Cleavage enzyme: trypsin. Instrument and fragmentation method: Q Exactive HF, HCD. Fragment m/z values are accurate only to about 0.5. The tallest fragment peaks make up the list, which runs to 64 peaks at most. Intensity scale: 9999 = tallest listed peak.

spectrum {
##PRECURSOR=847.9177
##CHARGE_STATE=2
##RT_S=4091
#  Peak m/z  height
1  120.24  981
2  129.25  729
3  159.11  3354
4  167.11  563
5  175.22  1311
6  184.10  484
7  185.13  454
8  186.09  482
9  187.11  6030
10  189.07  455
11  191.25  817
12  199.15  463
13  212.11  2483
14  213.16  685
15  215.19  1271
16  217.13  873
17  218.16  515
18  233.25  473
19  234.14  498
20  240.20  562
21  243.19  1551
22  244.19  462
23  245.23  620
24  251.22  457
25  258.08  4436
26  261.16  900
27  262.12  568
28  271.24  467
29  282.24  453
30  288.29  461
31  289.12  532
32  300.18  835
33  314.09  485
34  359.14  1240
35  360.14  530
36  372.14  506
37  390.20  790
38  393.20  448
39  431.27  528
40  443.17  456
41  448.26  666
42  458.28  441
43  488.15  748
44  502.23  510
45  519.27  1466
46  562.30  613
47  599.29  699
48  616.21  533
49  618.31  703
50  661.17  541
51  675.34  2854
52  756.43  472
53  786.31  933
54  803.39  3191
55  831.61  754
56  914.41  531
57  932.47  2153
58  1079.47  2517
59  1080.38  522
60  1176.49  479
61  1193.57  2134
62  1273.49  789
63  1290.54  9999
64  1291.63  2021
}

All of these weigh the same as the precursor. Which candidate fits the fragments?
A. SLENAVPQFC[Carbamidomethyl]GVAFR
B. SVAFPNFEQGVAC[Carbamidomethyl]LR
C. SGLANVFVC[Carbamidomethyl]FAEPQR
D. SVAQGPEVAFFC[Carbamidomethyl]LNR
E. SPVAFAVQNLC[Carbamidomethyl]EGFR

Choose B, SVAFPNFEQGVAC[Carbamidomethyl]LR. Matching b and y ions: 2 for A, 16 for B, 3 for C, 6 for D and 6 for E.

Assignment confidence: 99%
Peak labels:
mz,ion
120.24,imm. F
159.11,a2
175.22,y1
187.11,b2
240.20,b3-18
258.08,b3
271.24,y2-17
288.29,y2
431.27,y3-17
448.26,y3
519.27,y4
599.29,b6-17
616.21,b6
618.31,y5
675.34,y6
786.31,y7-17
803.39,y7
914.41,y8-18
932.47,y8
1079.47,y9
1080.38,y9+i
1193.57,y10
1273.49,y11-17
1290.54,y11
1291.63,y11+i